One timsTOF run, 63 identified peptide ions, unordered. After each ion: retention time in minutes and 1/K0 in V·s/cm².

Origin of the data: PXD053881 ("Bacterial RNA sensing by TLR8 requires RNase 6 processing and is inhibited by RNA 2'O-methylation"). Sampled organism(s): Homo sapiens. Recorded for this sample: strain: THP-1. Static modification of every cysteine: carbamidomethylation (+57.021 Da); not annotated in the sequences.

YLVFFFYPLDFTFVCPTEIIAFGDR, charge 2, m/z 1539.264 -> 1/K0 1.478, RT 95.4 min
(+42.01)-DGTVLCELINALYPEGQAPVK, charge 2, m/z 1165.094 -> 1/K0 1.277, RT 95.3 min
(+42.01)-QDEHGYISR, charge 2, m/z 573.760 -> 1/K0 0.883, RT 9.5 min
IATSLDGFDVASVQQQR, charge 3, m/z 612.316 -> 1/K0 0.890, RT 65.2 min
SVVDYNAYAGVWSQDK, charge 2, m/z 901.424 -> 1/K0 1.103, RT 66.3 min
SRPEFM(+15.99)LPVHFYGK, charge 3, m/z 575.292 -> 1/K0 0.851, RT 60.0 min
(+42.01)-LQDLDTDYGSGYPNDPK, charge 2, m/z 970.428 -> 1/K0 1.120, RT 56.0 min
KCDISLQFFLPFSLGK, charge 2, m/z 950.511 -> 1/K0 1.158, RT 89.2 min
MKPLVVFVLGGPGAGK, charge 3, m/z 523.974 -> 1/K0 0.769, RT 72.4 min
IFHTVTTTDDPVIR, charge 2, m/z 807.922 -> 1/K0 1.038, RT 39.2 min
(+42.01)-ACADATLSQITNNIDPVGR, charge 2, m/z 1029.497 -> 1/K0 1.175, RT 76.3 min
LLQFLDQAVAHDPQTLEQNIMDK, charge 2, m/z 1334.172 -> 1/K0 1.433, RT 83.8 min
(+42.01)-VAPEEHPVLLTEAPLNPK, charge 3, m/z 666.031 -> 1/K0 0.949, RT 66.4 min
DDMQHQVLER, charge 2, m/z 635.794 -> 1/K0 0.921, RT 17.5 min
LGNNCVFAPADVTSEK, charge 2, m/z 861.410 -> 1/K0 1.081, RT 48.8 min
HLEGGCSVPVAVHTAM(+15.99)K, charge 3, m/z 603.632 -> 1/K0 0.930, RT 18.1 min
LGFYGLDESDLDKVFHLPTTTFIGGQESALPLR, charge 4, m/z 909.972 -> 1/K0 0.973, RT 91.5 min
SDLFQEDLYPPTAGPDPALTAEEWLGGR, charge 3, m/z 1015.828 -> 1/K0 1.050, RT 91.3 min
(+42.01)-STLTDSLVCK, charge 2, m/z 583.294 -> 1/K0 0.897, RT 48.3 min
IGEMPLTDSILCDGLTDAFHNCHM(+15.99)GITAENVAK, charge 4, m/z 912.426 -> 1/K0 1.053, RT 83.5 min
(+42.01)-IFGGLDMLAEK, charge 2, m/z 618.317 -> 1/K0 0.908, RT 91.0 min
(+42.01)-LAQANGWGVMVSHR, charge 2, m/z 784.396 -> 1/K0 1.065, RT 56.1 min
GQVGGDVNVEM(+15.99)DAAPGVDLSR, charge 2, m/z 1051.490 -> 1/K0 1.164, RT 52.0 min
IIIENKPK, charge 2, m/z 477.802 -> 1/K0 0.852, RT 8.5 min
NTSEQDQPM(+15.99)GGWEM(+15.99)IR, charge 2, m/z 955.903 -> 1/K0 1.090, RT 36.1 min
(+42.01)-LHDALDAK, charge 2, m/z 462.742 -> 1/K0 0.837, RT 16.4 min
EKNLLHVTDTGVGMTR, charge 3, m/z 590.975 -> 1/K0 0.823, RT 35.4 min
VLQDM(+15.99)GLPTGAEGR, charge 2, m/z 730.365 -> 1/K0 0.989, RT 32.1 min
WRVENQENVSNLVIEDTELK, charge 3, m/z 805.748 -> 1/K0 0.942, RT 69.2 min
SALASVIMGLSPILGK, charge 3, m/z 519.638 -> 1/K0 0.855, RT 90.7 min
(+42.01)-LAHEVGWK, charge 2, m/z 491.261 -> 1/K0 0.825, RT 27.5 min
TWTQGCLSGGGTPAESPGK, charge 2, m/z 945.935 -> 1/K0 1.096, RT 37.3 min
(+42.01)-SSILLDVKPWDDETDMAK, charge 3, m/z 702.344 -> 1/K0 0.919, RT 80.1 min
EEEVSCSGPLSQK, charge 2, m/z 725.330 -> 1/K0 0.975, RT 20.1 min
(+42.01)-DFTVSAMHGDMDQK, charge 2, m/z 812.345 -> 1/K0 1.024, RT 49.9 min
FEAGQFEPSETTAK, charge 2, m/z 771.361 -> 1/K0 1.012, RT 37.1 min
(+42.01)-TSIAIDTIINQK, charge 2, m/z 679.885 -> 1/K0 0.966, RT 73.1 min
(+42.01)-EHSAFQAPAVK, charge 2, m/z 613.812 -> 1/K0 0.900, RT 26.3 min
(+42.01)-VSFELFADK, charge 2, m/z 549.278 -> 1/K0 0.868, RT 78.2 min
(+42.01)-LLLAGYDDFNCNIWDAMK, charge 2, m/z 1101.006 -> 1/K0 1.222, RT 94.9 min
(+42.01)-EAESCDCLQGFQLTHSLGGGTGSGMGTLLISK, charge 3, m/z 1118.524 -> 1/K0 1.088, RT 83.1 min
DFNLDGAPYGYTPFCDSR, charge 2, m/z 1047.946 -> 1/K0 1.178, RT 79.4 min
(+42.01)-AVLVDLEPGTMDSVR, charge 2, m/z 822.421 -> 1/K0 1.067, RT 76.2 min
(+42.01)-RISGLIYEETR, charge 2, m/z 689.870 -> 1/K0 0.954, RT 49.1 min
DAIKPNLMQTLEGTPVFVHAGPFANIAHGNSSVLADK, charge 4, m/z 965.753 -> 1/K0 1.161, RT 84.8 min
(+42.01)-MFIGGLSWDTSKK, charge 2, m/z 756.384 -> 1/K0 1.081, RT 82.0 min
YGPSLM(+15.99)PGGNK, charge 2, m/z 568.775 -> 1/K0 0.853, RT 19.6 min
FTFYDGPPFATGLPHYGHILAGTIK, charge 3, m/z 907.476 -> 1/K0 1.011, RT 82.7 min
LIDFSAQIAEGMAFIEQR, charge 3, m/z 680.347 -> 1/K0 0.956, RT 93.6 min
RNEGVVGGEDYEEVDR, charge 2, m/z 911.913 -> 1/K0 1.076, RT 24.5 min
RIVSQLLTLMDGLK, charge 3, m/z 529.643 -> 1/K0 0.808, RT 83.0 min
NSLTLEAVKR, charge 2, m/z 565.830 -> 1/K0 0.913, RT 20.9 min
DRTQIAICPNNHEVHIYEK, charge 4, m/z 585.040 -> 1/K0 0.856, RT 34.9 min
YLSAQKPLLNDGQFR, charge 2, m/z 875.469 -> 1/K0 1.114, RT 43.7 min
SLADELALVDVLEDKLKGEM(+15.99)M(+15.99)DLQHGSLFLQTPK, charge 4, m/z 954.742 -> 1/K0 1.107, RT 92.1 min
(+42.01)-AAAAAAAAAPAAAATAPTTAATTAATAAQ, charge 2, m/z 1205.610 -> 1/K0 1.386, RT 62.8 min
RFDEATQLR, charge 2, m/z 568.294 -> 1/K0 0.895, RT 15.6 min
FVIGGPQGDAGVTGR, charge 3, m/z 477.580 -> 1/K0 0.730, RT 50.7 min
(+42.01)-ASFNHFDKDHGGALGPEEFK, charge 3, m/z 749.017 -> 1/K0 0.949, RT 43.0 min
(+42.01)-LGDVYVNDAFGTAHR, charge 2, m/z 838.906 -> 1/K0 1.091, RT 60.5 min
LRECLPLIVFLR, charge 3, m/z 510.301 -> 1/K0 0.815, RT 82.7 min
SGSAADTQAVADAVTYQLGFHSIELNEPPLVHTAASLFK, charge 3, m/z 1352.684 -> 1/K0 1.366, RT 90.4 min
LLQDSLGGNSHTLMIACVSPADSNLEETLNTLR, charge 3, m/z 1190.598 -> 1/K0 1.143, RT 85.5 min